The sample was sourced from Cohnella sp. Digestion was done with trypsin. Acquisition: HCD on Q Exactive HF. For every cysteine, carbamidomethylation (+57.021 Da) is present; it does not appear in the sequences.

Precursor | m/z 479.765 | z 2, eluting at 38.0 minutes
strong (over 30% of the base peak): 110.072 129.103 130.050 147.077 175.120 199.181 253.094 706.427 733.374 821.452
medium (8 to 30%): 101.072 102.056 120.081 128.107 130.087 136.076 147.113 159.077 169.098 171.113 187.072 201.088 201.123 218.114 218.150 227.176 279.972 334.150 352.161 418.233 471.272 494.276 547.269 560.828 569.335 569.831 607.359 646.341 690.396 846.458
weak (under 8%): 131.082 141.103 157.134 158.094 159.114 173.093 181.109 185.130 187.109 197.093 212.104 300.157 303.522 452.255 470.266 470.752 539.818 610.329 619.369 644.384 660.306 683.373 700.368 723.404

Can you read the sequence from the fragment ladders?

The precursor at m/z 479.765 with charge 2+ has a neutral mass of 957.515 Da.

Starting from water plus a proton (19.018), the y series reads from the C-terminus:
y1 175.120: +156.102 = R
y ion 494.276: +319.156 = possibly R + Y (order not shown)
y ion 607.359: +113.083 = L/I
y ion 706.427: +99.068 = V
y ion 821.452: +115.025 = D
How far from the last y ion to MH+? 137.07 = H

Beginning at a proton (1.007), read the b ions from the N-terminus:
b2 253.094: +252.087 = possibly D + H (order not shown)
b3 352.161: +99.067 = V

The steps fix HDVL(319.156 Da)R, where a mass stands for residues that they leave open. Each L may be isoleucine.

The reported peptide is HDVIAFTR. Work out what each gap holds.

The gap of 319.156 is AFT, calculated 319.153.
Peptide mass: 957.503 Da (calculated).

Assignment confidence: 0.90
Fragment assignments: 110.07 [H immonium]; 120.08 [F immonium]; 158.09 [y1-NH3]; 175.12 [y1]; 253.09 [b2]; 334.15 [b3-H2O]; 352.16 [b3]; 470.75 [precursor-H2O++]; 494.28 [y4]; 607.36 [y5]; 706.43 [y6]; 821.45 [y7]